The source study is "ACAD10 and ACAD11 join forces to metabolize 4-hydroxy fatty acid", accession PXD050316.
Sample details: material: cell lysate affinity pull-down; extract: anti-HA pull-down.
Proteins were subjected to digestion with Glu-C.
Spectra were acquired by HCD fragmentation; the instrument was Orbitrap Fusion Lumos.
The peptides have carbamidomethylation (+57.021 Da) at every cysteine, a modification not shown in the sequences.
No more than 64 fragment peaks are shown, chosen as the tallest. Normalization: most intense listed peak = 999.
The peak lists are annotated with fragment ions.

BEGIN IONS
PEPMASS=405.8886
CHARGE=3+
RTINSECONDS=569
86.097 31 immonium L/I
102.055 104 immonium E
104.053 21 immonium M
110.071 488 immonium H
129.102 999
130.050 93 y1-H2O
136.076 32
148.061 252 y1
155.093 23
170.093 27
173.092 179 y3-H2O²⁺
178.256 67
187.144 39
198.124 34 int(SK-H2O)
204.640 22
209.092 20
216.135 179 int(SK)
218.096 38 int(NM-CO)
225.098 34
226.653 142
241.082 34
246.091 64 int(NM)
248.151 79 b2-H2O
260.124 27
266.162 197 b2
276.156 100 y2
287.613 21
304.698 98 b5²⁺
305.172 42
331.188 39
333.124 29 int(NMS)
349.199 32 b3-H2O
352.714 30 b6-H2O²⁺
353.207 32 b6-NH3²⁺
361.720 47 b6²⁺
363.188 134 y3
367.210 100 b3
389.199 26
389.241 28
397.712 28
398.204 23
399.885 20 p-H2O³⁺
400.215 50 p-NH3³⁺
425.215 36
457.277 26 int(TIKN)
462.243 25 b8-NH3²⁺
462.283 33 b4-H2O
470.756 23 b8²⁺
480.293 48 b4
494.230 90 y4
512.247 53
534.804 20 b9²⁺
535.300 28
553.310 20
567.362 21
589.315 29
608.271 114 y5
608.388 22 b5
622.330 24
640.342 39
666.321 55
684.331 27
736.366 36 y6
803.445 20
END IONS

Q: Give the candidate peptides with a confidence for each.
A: HKTIKNMSKE - secure

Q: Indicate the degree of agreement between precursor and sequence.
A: With a calculated m/z of 405.8887, the error comes to -0.1 ppm.